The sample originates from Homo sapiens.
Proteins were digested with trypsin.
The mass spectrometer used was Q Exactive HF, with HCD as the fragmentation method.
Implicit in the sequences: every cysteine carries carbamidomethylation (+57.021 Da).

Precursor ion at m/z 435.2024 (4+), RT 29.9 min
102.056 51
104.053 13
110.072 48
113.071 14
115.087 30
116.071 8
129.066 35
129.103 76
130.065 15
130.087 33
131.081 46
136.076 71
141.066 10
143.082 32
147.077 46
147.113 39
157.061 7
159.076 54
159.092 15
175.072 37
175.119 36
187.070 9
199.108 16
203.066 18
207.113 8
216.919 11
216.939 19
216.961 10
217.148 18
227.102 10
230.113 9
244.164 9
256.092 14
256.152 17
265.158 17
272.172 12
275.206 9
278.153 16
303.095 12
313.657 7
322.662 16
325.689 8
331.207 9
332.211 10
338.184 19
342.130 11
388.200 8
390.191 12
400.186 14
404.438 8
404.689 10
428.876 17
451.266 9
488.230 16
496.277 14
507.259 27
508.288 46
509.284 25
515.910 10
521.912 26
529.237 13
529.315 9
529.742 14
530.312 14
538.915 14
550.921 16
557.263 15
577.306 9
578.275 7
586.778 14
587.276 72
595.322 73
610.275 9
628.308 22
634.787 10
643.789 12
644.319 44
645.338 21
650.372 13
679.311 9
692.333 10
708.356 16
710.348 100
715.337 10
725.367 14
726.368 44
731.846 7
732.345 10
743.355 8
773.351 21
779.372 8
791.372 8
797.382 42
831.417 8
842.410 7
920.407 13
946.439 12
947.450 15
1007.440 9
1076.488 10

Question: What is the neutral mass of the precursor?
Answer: Multiplying (m/z − 1.00728) by 4 gives a neutral mass of 1736.780 Da.

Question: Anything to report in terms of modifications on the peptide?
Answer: No, there is none to report.

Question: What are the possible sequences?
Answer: SSTSRPDAYEHTQMK
Reliability: 99%

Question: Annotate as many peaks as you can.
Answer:
- imm(E), 102.06
- imm(M), 104.05
- imm(H), 110.07
- y1-18, 129.10
- y1-17, 130.09
- imm(Y), 136.08
- a2, 147.08
- y1, 147.11
- b2-18, 157.06
- b2, 175.07
- y2, 278.15
- y5-18^2, 313.66
- y5^2, 322.66
- y3-18, 388.20
- y12^3, 488.23
- y4, 507.26
- y13^3, 521.91
- y14^3, 550.92
- y10^2, 610.28
- y5, 644.32
- y12^2, 731.85
- y12^2 13C, 732.35

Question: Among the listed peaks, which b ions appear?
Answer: b2.

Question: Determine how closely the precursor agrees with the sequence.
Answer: Theoretical m/z 435.2020; mass error +1.0 ppm.

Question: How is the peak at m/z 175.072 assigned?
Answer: At m/z 175.072 the ion is b2, which denotes the first 2 residues (SS), charge 1+.